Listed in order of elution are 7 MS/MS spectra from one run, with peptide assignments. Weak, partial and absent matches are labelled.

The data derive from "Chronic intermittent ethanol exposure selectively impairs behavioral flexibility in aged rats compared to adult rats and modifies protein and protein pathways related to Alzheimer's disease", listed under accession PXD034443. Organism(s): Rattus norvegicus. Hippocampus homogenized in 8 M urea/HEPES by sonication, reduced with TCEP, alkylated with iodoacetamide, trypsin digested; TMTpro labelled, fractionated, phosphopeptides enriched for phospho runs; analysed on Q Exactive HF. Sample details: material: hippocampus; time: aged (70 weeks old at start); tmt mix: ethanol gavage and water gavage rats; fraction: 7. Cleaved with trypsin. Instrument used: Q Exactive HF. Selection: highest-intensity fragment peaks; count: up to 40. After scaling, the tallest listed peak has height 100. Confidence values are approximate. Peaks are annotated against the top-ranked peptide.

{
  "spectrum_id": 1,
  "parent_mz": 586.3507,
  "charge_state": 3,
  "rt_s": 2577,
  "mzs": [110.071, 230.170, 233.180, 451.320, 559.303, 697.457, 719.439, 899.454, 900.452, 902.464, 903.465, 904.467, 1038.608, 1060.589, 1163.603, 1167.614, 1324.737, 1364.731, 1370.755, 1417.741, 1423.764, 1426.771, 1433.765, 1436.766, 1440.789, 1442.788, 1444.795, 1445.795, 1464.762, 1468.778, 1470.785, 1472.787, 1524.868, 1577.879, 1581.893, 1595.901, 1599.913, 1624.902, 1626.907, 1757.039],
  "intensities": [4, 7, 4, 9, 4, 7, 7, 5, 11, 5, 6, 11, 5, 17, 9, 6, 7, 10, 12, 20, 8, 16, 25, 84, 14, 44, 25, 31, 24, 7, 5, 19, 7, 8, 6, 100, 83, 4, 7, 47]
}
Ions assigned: none
Possible identities: none found

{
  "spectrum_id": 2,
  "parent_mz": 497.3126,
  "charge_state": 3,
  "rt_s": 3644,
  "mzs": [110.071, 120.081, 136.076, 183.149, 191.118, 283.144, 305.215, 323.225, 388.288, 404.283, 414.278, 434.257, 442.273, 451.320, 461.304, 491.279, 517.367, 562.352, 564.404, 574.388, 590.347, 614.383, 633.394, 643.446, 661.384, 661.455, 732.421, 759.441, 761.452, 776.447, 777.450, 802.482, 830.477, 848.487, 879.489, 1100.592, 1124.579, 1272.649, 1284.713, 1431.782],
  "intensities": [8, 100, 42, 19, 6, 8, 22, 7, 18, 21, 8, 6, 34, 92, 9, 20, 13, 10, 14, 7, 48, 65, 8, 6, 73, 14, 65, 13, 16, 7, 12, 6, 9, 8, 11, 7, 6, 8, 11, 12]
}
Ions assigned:
* 451.320 = y1 +K[TMTpro]
* 564.404 = y2 +I
* 661.455 = y3 +P
* 404.283 = b1 +[TMTpro]-V
* 517.367 = b2 +L
* 614.383 = b3 +D[Dehydrated]
* 643.446 = y3-H2O
* 305.215 = cleaved tag
Possible identities:
  [TMTpro]-VLD[Dehydrated]SGAPIK[TMTpro], probability 90%

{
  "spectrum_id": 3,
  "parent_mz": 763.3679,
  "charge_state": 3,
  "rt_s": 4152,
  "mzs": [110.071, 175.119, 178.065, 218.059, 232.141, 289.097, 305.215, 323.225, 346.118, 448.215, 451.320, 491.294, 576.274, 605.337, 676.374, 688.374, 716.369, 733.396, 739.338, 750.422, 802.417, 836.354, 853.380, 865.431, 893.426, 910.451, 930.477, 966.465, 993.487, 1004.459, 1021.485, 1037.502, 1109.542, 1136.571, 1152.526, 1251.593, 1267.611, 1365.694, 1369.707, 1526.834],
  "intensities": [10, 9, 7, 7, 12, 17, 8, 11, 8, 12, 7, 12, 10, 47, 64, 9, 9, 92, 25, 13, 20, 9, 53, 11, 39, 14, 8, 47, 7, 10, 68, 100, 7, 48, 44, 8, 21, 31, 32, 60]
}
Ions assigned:
* 175.119 = y1 +R
* 232.141 = y2 +G
* 448.215 = y4 +SE
* 576.274 = y5 +Q
* 739.338 = y6 +Y
* 853.380 = y7 +N
* 966.465 = y8 +L
* 1037.502 = y9 +A
* 1136.571 = y10 +V
* 1267.611 = y11 +M
* 491.294 = b1 +[TMTpro]-W
* 605.337 = b2 +N
* 676.374 = b3 +A
* 733.396 = b4 +G
* 893.426 = b5 +C[Carbamidomethyl]
* 1021.485 = b6 +Q
* 1152.526 = b7 +M
* 1251.593 = b8 +V
* 836.354 = y7-NH3
* 716.369 = b4-NH3
* 1004.459 = b6-NH3
* 865.431 = a5
* 993.487 = a6
* 218.059 = internal-GC[Carbamidomethyl]
* 289.097 = internal-C[Carbamidomethyl]Q
* 346.118 = internal-GC[Carbamidomethyl]Q
* 305.215 = cleaved tag
Possible identities:
  [TMTpro]-WNAGC[Carbamidomethyl]QMVALNYQSEGR, probability 99%

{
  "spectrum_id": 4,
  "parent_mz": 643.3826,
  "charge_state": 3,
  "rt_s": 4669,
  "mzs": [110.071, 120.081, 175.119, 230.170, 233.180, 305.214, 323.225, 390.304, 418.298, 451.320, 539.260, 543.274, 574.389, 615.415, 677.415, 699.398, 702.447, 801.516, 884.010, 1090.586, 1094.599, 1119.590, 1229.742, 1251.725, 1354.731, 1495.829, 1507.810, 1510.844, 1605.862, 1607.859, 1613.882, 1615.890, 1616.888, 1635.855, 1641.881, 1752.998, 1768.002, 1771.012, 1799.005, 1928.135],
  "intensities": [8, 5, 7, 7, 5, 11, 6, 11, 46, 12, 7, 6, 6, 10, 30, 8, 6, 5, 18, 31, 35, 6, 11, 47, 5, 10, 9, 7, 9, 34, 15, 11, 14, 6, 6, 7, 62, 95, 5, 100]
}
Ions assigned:
* 451.320 = y1 +K[TMTpro]
* 677.415 = y3 +PE
* 1510.844 = y11
* 418.298 = b1 +[TMTpro]-L
* 574.389 = b3 +GV
* 702.447 = b4 +Q
* 801.516 = b5 +V
* 1251.725 = b9
* 390.304 = a1
* 1928.135 = p
* 305.214 = cleaved tag
Possible identities:
  [TMTpro]-LGVQVVITDPEK[TMTpro] with a sodium ion in place of a proton (+21.982 Da) (unlocalised), probability 90%

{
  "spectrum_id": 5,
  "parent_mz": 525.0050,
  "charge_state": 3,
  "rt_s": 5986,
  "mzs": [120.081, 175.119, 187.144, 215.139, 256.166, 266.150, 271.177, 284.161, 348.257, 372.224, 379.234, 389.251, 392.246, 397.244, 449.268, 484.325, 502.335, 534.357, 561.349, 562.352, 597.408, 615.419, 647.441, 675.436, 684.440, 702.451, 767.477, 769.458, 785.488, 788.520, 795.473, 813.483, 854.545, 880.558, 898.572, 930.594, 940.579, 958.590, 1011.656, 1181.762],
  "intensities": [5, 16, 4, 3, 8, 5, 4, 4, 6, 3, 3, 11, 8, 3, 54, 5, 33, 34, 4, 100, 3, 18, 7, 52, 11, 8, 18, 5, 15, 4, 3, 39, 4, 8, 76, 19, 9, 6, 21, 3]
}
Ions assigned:
* 175.119 = y1 +R
* 389.251 = y3 +TL
* 502.335 = y4 +L
* 615.419 = y5 +I
* 702.451 = y6 +S
* 785.488 = y7 +T[Dehydrated]
* 898.572 = y8 +L
* 1011.656 = y9 +L
* 1181.762 = y11 +GL
* 392.246 = b1 +[TMTpro]-S
* 449.268 = b2 +G
* 562.352 = b3 +L
* 675.436 = b4 +L
* 788.520 = b5 +L
* 958.590 = b7 +T[Dehydrated]S
* 271.177 = y2-NH3
* 372.224 = y3-NH3
* 484.325 = y4-H2O
* 597.408 = y5-H2O
* 684.440 = y6-H2O
* 767.477 = y7-H2O
* 880.558 = y8-H2O
* 940.579 = b7-H2O
* 534.357 = a3
* 647.441 = a4
* 930.594 = a7
* 187.144 = internal-LT-CO
* 215.139 = internal-LT
* 266.150 = internal-LT[Dehydrated]S-H2O
* 284.161 = internal-LT[Dehydrated]S
* 397.244 = internal-LLT[Dehydrated]S
Possible identities:
  [TMTpro]-SGLLLT[Dehydrated]SILTLR, probability 85%
  [TMTpro]-SGLLLTS[Dehydrated]ILTLR, probability 5%

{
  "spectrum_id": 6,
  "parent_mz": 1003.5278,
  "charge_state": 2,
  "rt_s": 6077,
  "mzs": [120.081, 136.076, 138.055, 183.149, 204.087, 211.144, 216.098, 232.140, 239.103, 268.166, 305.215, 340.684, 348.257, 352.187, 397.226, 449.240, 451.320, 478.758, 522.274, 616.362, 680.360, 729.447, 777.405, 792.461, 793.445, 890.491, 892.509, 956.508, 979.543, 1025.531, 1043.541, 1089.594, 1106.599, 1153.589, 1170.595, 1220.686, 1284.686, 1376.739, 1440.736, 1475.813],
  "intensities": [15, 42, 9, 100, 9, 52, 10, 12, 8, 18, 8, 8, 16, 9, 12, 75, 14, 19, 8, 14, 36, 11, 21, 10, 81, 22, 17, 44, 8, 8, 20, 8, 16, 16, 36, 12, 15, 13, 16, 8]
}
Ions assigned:
* 239.103 = y2 +GY
* 352.187 = y3 +I
* 449.240 = y4 +P
* 680.360 = b3 +[TMTpro]-M[Oxidation]LD
* 793.445 = b4 +L
* 956.508 = b5 +Y
* 1043.541 = b6 +S
* 1284.686 = b8 +QI
* 616.362 = b3-CH4SO
* 729.447 = b4-CH4SO
* 892.509 = b5-CH4SO
* 979.543 = b6-CH4SO
* 1025.531 = b6-H2O
* 1153.589 = b7-H2O
* 1220.686 = b8-CH4SO
* 1440.736 = b10-H2O
* 183.149 = internal-PI-CO
* 211.144 = internal-PI
* 216.098 = internal-SQ
* 268.166 = internal-PIG
* 136.076 = imm Y
* 305.215 = cleaved tag
Possible identities:
  [TMTpro]-M[Oxidation]LDLYSQISSVPIGY, probability 99%

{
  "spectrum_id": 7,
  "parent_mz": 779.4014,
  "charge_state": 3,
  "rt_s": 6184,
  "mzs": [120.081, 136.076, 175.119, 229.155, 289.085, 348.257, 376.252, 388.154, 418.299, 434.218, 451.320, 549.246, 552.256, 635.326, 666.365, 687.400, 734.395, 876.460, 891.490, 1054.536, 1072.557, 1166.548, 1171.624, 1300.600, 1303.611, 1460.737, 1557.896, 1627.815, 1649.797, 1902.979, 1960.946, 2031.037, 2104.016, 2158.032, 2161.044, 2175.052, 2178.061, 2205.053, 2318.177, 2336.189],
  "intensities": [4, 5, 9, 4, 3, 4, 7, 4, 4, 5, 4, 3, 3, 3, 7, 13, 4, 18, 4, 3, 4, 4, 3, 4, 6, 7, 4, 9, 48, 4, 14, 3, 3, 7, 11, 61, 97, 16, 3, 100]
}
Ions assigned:
* 175.119 = y1 +R
* 434.218 = y3 +QM
* 876.460 = y7
* 1649.797 = y14
* 1960.946 = y17 +PVD
* 376.252 = b1 +[TMTpro]-A
* 687.400 = b4 +PVD
* 891.490 = b6 +FG
* 1460.737 = b11
* 1902.979 = b15
* 2031.037 = b16 +Q
* 1166.548 = y10-NH3
* 348.257 = a1
* 2336.189 = p
* 120.081 = imm F
* 136.076 = imm Y
Possible identities:
  [TMTpro]-APVDFGYVGIDSILEQMR, carrying a sodium ion in place of a proton (+21.982 Da) at an undetermined site, probability 40%